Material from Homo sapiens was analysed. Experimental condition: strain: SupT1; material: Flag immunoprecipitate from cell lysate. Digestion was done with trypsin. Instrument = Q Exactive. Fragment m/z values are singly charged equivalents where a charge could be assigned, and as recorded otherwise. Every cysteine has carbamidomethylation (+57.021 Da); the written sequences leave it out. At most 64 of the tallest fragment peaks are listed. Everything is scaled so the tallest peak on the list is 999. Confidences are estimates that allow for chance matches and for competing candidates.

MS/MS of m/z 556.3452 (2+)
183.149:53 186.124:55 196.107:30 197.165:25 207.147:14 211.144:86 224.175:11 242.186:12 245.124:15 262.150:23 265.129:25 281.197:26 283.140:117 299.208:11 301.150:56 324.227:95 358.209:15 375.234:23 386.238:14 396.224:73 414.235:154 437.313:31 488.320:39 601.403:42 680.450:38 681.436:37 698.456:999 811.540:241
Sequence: DGKLPLLLSR
Est. probability: 0.99
Also possible: none in contention
Modifications: none | Elemental formula: C50H90N14O14 | Share of listed intensity explained: 94% | Cleavages seen: 6 of 9 | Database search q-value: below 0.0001 | Species: Homo sapiens | Precursor neutral mass: 1110.676 Da | Residues whose order the peaks leave open: D1-K3, S9-R10
Matched peaks: y6 (698.456) | y7 (811.540) | b4 (414.235) | b3-H2O (283.140) | int LPL (324.227) | int LP (211.144) | b4-H2O (396.224) | b3 (301.150) | int GK (186.124) | int LP-CO (183.149) | y5 (601.403) | y4 (488.320) | y6-H2O (680.450) | y6-NH3 (681.436) | int LPLL (437.313) | y2 (262.150) | y3 (375.234) | y2-NH3 (245.124) | y3-NH3 (358.209) | a4 (386.238) | int KL (242.186) | int GKL (299.208)